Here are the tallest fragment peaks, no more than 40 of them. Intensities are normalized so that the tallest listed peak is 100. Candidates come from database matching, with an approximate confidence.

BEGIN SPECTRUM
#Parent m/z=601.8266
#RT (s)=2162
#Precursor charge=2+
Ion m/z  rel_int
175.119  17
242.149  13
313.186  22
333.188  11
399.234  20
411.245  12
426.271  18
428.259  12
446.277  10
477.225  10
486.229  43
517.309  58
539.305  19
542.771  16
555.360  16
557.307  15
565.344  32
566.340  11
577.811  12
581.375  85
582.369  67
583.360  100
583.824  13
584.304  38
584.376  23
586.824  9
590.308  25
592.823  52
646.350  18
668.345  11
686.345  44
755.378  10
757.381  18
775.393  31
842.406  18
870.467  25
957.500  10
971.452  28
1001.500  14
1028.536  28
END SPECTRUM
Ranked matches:
* LASREQ(+0.98)ALSAR (prob. 99%)
Modifications: deamidation on Q6 | Molecular formula: C49H87N17O18 | Mass error: -2.4 ppm | Bond coverage: 7 of 10 | Neutral mass: 1201.639 Da
Identified fragments:
y1 175.119
y3 333.188
y5 517.309
y6 646.350
y7 775.393
b4 428.259
b5 557.307
b6 686.345
b7 757.381
b8 870.467
b9 957.500
b10 1028.536
y9-NH3 1001.500
p-H2O(2+) 592.823
internal REQ(+0.98)A 486.229

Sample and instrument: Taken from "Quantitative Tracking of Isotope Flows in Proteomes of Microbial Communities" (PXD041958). The sample: organism: acid mine drainage microbial community; material: biofilm; time: time point 0; setting: laboratory bioreactor, 40 °C, aerobic. Enzyme used for proteolysis: trypsin. Mass spectrometer: LTQ Orbitrap Velos. Fragmentation method: CID.